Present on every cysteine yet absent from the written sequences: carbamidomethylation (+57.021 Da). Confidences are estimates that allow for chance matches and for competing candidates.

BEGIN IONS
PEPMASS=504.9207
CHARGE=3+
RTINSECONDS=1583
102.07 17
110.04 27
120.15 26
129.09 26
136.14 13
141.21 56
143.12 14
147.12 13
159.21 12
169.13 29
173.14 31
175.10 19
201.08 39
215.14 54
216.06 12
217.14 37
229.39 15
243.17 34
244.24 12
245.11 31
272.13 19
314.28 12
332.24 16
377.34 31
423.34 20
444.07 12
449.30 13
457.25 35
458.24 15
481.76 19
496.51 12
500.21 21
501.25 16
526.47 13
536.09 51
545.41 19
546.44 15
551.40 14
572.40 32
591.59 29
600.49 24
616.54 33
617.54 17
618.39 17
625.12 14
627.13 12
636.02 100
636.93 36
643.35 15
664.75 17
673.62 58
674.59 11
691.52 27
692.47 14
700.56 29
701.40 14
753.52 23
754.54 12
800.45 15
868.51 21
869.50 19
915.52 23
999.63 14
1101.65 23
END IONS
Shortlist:
  LEAEAMDHALKER: 0.99
Modified residues: none
Formula: C63H105N19O22S
Calculated monoisotopic mass: 1511.7402 Da
Error: +0.0 ppm
Matched intensity: 36%
Protein: Uncharacterized protein (TGME49_244470, S8GFE9)
Position in protein: 876-888
Taxon: Toxoplasma gondii
Order taken from the database: L10-E12
Fragment annotation: 110.04 (imm H), 175.10 (y1), 215.14 (a2), 243.17 (b2), 314.28 (b3), 377.34 (y6 2+), 449.30 (b8 2+), 500.21 (y8 2+), 536.09 (y9 2+), 545.41 (y4), 600.49 (y10 2+), 616.54 (y5), 617.54 (y5 M+1), 636.02 (y11 2+), 700.56 (y12 2+), 753.52 (y6), 754.54 (y6 M+1), 868.51 (y7), 999.63 (y8)

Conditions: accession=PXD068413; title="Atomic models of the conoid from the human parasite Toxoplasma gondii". The sample derives from Toxoplasma gondii. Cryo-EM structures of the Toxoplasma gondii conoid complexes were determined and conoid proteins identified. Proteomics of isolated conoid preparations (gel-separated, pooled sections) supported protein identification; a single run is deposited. The protein sample was treated with trypsin for digestion. The mass spectrometer was Orbitrap Eclipse. Low-resolution MS/MS; allow 0.5 m/z on fragment masses.